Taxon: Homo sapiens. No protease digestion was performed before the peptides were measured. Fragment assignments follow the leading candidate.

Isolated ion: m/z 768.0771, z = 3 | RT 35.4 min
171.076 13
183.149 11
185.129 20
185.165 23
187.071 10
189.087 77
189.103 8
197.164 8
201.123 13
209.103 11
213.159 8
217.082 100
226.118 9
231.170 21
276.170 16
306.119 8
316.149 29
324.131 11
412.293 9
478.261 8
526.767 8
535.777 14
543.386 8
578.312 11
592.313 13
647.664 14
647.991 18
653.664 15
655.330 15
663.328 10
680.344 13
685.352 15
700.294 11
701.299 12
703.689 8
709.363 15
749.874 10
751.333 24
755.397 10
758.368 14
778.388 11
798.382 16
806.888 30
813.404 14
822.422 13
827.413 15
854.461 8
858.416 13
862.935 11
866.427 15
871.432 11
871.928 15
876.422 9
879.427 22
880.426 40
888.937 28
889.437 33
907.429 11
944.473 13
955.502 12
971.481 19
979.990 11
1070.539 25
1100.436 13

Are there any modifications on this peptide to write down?
No, none to report.

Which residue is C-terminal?
Residue: leucine or isoleucine (L/I).

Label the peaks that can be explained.
185.129 int(AL), 187.071 int(GE), 189.087 a2, 209.103 int(AH), 213.159 y2-18, 217.082 b2, 231.170 y2, 276.170 int(FK), 316.149 b3, 412.293 int(KALV), 478.261 b8(2+), 526.767 b9-18(2+), 535.777 b9(2+), 543.386 y5, 592.313 b10(2+), 663.328 b6-17, 680.344 b6, 685.352 b12(2+), 749.874 b13(2+), 798.382 b14-17(2+), 806.888 b14(2+), 827.413 b7, 871.432 b15-18(2+), 871.928 b15-18(2+) isotope, 880.426 b15(2+), 944.473 b16(2+), 955.502 b8, 971.481 b17-17(2+), 979.990 b17(2+), 1070.539 b9

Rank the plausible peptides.
#1 SEVAHRFKDLGEENFKALVL [almost certain]

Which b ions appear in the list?
b2, b3, b6, b7, b8, b9, b10, b12, b13, b14, b15, b16 and b17.

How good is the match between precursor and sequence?
The m/z should be 768.0779 in theory, so the error is -1.0 ppm.

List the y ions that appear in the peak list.
y2 and y5.